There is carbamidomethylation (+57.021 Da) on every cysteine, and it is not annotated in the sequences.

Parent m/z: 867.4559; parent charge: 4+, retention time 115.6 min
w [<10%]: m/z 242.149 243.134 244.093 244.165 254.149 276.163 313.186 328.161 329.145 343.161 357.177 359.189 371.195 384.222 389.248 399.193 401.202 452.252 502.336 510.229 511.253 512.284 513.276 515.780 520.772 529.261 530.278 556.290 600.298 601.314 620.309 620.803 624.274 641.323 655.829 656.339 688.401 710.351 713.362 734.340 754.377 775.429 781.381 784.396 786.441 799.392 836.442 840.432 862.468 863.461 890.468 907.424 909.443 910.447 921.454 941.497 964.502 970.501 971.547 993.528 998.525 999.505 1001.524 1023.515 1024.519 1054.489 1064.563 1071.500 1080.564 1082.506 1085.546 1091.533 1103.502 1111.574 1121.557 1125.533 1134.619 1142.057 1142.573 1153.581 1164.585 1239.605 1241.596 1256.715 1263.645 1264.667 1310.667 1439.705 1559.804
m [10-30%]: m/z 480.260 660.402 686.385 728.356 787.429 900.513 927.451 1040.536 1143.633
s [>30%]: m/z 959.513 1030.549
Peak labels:
  276.16 y2 +TR
  389.25 y3 +L
  502.34 y4 +L
  660.40 y6 +GT
  775.43 y7 +D
  862.47 y8 +S
  959.51 y9 +P
  480.26 y9++
  1030.55 y10 +A
  515.78 y10++
  1143.63 y11 +I
  1256.72 y12 +L
  401.20 b4
  529.26 b5 +Q
  600.30 b6 +A
  728.36 b7 +Q
  799.39 b8 +A
  927.45 b9 +Q
  1040.54 b10 +L
  1111.57 b11 +A
  1310.67 b13 +QA
  1439.71 b14 +E
  941.50 y9-H2O
  254.15 b3-H2O
  511.25 b5-H2O
  710.35 b7-H2O
  781.38 b8-H2O
  909.44 b9-H2O
  1023.52 b10-NH3
  244.17 a3
  242.15 internal-QL
  243.13 internal-LE
  244.09 internal-QD
  313.19 internal-AQL
  328.16 internal-QAQ
  329.15 internal-EQA
  357.18 internal-ELN
  384.22 internal-AQLA
  1024.52 b10-NH3 M+1
Top hit: ASLEQAQAQLAQAELNLQDSTLIAPSDGTLLTR, 0.99
Modified residues: none; Chemical formula: C147H248N42O54; Mass error: -0.2 ppm; Share of listed intensity explained: 65%; Bonds covered: 20 of 32; Source protein: UPF0194 membrane protein YbhG (ybhG, Q8X7Y9); Protein positions: 186-218; Protein's organism: Escherichia coli; Stretches of unproven order: A1-E4, Q12-A13, L15-T21, G28-T29, T32-R33

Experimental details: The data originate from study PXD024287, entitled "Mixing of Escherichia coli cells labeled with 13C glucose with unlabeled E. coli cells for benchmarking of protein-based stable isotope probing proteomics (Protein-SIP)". Sample from Escherichia coli. SDT lysis at 95 °C, FASP tryptic digestion; 400 ng peptides on a C18 precolumn and 50 cm PepMap C18 EASY-Spray column, 140 min gradient, Q Exactive Plus, MS1 resolution 70,000. Proteins were cut into peptides with trypsin. Recorded with HCD fragmentation (instrument: Q Exactive Plus).